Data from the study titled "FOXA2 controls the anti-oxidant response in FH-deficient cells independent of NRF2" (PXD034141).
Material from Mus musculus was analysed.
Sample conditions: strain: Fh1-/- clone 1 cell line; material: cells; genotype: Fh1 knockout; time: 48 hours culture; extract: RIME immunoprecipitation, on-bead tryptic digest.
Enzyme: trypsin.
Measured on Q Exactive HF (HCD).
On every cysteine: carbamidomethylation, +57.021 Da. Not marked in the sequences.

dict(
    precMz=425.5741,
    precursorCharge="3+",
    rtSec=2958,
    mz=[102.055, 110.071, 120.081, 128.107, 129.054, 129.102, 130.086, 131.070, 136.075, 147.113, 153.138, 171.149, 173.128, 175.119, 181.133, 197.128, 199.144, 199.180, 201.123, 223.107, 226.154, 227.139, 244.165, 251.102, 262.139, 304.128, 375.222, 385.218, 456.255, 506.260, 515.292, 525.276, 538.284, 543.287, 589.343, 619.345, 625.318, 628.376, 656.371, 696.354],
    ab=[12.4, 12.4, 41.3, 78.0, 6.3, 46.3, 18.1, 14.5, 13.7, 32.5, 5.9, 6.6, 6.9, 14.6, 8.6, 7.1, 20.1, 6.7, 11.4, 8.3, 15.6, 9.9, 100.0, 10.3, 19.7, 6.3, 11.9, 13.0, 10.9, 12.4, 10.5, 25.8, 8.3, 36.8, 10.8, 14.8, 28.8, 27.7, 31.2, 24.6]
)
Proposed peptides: {"REVASLLFDPK": "very strong, 99%"}
Elemental formula: C58H95N15O17 | Theoretical neutral mass: 1273.7030 Da | Precursor error: -2.0 ppm | Share of listed intensity explained: 60% | Bond coverage: 7 of 10 | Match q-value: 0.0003 | Source protein: HEAT repeat-containing protein 1 (Heatr1, G3X9B1) | Residues: 24-34 | Taxon: Mus musculus | Observed mass: 1273.700 Da | Residues the ladder does not order: R1-V3, F8-D9
Peak identities: 102.06 = imm E; 120.08 = imm F; 129.10 = y1-H2O; 130.09 = y1-NH3; 147.11 = y1; 173.13 = SL-CO internal; 201.12 = SL internal; 226.15 = y2-H2O; 227.14 = y2-NH3; 244.17 = y2; 385.22 = b3; 456.26 = b4; 506.26 = y4; 515.29 = a5; 525.28 = b5-H2O; 543.29 = b5; 619.35 = y5; 628.38 = a6; 656.37 = b6